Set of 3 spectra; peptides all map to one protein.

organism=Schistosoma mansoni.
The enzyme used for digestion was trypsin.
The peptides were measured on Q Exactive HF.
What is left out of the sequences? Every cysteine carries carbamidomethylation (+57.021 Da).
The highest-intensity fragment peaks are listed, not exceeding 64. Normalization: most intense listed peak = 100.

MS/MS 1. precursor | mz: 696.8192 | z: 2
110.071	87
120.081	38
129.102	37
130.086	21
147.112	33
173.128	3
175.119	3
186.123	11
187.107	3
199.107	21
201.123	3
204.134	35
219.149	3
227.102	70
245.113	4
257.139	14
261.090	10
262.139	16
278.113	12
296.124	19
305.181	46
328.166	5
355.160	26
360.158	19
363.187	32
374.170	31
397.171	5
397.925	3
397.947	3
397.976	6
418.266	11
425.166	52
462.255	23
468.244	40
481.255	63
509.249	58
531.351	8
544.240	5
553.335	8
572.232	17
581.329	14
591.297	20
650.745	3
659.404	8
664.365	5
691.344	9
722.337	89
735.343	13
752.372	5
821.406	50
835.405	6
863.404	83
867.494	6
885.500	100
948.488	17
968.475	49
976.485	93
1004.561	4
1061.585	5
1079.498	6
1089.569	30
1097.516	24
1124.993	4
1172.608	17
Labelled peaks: 147.112: y1 +K; 262.139: y2 +D; 363.187: y3 +T; 462.255: y4 +V; 591.297: y5 +E; 722.337: y6 +M; 821.406: y7 +V; 968.475: y8 +F; 1097.516: y9 +E; 296.124: b3 +[Gln->pyro-Glu]-QSP; 425.166: b4 +E; 572.232: b5 +F; 129.102: y1-H2O; 130.086: y1-NH3; 245.113: y2-NH3; 1079.498: y9-H2O; 278.113: b3-H2O; 397.171: a4; 544.240: a5; 360.158: internal-VME; 374.170: internal-PEF; 120.081: imm(F)
Ranking:
1. [Gln->pyro-Glu]-QSPEFVMEVTDK, confident

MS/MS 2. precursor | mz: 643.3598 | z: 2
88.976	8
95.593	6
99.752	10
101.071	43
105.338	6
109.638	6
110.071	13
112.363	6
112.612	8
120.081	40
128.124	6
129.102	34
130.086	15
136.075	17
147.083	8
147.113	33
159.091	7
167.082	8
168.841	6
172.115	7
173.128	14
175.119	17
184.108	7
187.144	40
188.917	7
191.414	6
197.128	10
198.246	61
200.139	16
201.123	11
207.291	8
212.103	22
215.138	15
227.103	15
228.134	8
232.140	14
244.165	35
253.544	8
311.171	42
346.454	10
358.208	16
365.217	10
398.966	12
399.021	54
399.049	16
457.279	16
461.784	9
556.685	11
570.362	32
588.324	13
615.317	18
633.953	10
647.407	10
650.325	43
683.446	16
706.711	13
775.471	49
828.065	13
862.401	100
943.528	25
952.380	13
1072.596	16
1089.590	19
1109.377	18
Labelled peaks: 147.113: y1 +K; 244.165: y2 +P; 358.208: y3 +N; 457.279: y4 +V; 570.362: y5 +I; 683.446: y6 +I; 943.528: y8 +ME; 215.138: b2 +TL; 129.102: y1-H2O; 130.086: y1-NH3; 197.128: b2-H2O; 187.144: a2; 311.171: internal-VNP; 101.071: imm(Q)
Ranking:
1. TLQMEIIVNPK, confident

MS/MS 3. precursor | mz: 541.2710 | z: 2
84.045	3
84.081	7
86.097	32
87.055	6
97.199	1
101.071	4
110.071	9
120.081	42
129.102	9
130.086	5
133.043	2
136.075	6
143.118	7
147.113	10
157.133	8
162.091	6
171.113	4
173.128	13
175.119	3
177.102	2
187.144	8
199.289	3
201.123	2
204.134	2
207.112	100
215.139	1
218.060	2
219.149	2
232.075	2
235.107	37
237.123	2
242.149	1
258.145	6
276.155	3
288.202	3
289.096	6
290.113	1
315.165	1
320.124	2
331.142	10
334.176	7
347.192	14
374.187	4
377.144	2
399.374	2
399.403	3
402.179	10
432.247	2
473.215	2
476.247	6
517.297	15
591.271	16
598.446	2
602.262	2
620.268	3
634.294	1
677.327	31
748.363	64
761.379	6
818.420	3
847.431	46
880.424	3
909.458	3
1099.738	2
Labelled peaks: 147.113: y1 +K; 276.155: y2 +E; 347.192: y3 +A; 517.297: y5 +GL; 677.327: y6 +C; 748.363: y7 +A; 847.431: y8 +V; 235.107: b2 +SF; 334.176: b3 +V; 129.102: y1-H2O; 130.086: y1-NH3; 258.145: y2-H2O; 207.112: a2; 143.118: internal-VA-CO; 171.113: internal-VA; 218.060: internal-CG; 232.075: internal-AC; 242.149: internal-GLA; 289.096: internal-ACG; 331.142: internal-VAC; 402.179: internal-ACGL; 84.045: imm(E-H2O); 84.081: imm(K-NH3); 86.097: imm(L/I); 120.081: imm(F); 133.043: imm(C(cam))
Ranking:
1. SFVACGLAEK, confident

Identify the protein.
UTP--glucose-1-phosphate uridylyltransferase (A0A3Q0KM39).

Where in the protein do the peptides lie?
SFVACGLAEK (232-241), QSPEFVMEVTDK (280-291), TLQMEIIVNPK (353-363).

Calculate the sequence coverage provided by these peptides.
The covered part amounts to 33 of 514 residues (6%).